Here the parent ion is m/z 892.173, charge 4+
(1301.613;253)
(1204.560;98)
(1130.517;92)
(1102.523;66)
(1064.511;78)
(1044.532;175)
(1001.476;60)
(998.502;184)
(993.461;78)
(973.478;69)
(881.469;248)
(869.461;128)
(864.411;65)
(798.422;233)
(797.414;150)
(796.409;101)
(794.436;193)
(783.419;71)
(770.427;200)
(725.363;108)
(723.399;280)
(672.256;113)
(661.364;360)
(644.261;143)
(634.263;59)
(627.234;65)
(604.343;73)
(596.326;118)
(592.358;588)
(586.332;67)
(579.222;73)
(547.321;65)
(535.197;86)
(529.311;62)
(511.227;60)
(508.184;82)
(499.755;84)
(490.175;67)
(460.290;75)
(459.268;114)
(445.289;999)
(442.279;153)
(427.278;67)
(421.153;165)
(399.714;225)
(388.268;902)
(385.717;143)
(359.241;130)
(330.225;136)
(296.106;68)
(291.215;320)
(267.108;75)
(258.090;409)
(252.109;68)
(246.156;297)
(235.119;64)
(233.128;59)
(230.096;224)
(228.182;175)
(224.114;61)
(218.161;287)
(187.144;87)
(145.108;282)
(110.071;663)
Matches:
  (itraq4)-TLTSGGHAEHEGK(itraq4)PYC(cam)NHPC(cam)YSAMFGPK(itraq4) (99%)
Formula: C147[13C]9H233N42[15N]3O45S3; Explained intensity: 86%; Backbone bonds with an ion: 21 of 27; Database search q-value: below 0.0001; From protein: Cysteine-rich protein 1 (Crip1, P63254); Position in protein: 37-64; Taxon: Mus musculus; Measured neutral mass: 3564.663 Da; Residues the ladder does not order: H10-K13, P14-N17
Peak annotations: 445.289 -> y_3, 388.268 -> y_2, 110.071 -> Imm-H, 592.358 -> y_4, 258.090 -> PC(cam) internal, 661.364 -> b_6, 291.215 -> y_1, 246.156 -> b_1, 218.161 -> a_1, 145.108 -> tag ion, 723.399 -> y_5, 1301.613 -> y_10, 881.469 -> y_7, 798.422 -> b_7, 399.714 -> b_7++, 230.096 -> PC(cam)-CO internal, 770.427 -> a_7, 794.436 -> y_6, 998.502 -> b_9, 1044.532 -> y_8, 421.153 -> PYC(cam) internal, 442.279 -> b_3-H2O, 797.414 -> b_13++, 330.225 -> GK(itraq4) internal, 359.241 -> b_2, 869.461 -> b_8, 596.326 -> HEGK(itraq4) internal, 459.268 -> EGK(itraq4) internal, 672.256 -> PYC(cam)NH internal, 1204.560 -> y_9, 535.197 -> PYC(cam)N internal, 499.755 -> b_9++, 508.184 -> PC(cam)YS internal, 1064.511 -> b_17++, 267.108 -> EH internal, 460.290 -> b_3, 604.343 -> b_5, 579.222 -> PC(cam)YSA internal, 252.109 -> NH internal, 586.332 -> b_5-H2O, 427.278 -> y_3-H2O, 547.321 -> b_4, 235.119 -> HP internal, 529.311 -> b_4-H2O, 224.114 -> NH-CO internal

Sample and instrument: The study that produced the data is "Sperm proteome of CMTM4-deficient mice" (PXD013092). The specimen is from Mus musculus. Conditions of this sample: material: sperm; itraq mix: Cmtm4 knockout and wild type. Digestion of the proteins employed trypsin. Instrument used: Q Exactive.